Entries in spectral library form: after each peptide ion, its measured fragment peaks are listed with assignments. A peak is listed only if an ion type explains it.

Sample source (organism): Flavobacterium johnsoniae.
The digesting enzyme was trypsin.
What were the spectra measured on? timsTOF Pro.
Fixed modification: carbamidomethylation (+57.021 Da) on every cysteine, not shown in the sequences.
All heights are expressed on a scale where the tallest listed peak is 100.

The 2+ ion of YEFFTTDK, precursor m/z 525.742
(262.138 4) "y2"
(265.119 11) "a2"
(267.151 4) "FF-CO internal"
(293.114 27) "b2"
(295.146 5) "FF internal"
(363.185 10) "y3"
(396.191 3) "FFT internal"
(464.236 12) "y4"
(611.305 45) "y5"
(758.372 100) "y6"
(887.417 37) "y7"
Confidence in the match: confident, 99%

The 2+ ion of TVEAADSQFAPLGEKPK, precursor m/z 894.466
(244.164 3) "y2"
(330.165 2) "b3"
(472.239 5) "b5"
(601.334 3) "y11(2+)"
(694.374 3) "y13(2+)"
(694.871 3) "y13(2+)+i"
(768.456 4) "y7"
(785.395 2) "y15-H2O(2+)"
(794.416 3) "y15(2+)"
(802.354 2) "b8"
(839.499 4) "y8"
(986.561 1) "y9"
(1387.739 2) "y13"
(1570.751 1) "y15-NH3"
(1787.913 100) "precursor"
Confidence in the match: confident, 99%

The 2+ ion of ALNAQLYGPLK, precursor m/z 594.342
(299.172 20) "b3"
(314.147 11) "NAQ internal"
(414.270 45) "y4"
(550.311 6) "y10-NH3(2+)"
(577.329 18) "y5"
(690.419 46) "y6"
(818.482 22) "y7"
(889.512 35) "y8"
(986.539 10) "y9-NH3"
(1003.560 100) "y9"
Confidence in the match: confident, 99%

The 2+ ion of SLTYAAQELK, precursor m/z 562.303
(201.122 3) "b2"
(265.118 4) "TY internal"
(284.159 8) "b3-H2O"
(302.170 22) "b3"
(371.230 13) "y3-H2O"
(389.237 13) "y3"
(447.221 19) "b4-H2O"
(453.245 5) "y8-H2O(2+)"
(499.287 4) "y4-H2O"
(517.298 17) "y4"
(518.258 8) "b5-H2O"
(588.333 29) "y5"
(589.298 4) "b6-H2O"
(607.312 6) "b6"
(659.373 100) "y6"
(717.353 5) "b7-H2O"
(822.436 58) "y7"
(905.464 12) "y8-H2O"
(923.484 94) "y8"
Confidence in the match: confident, 99%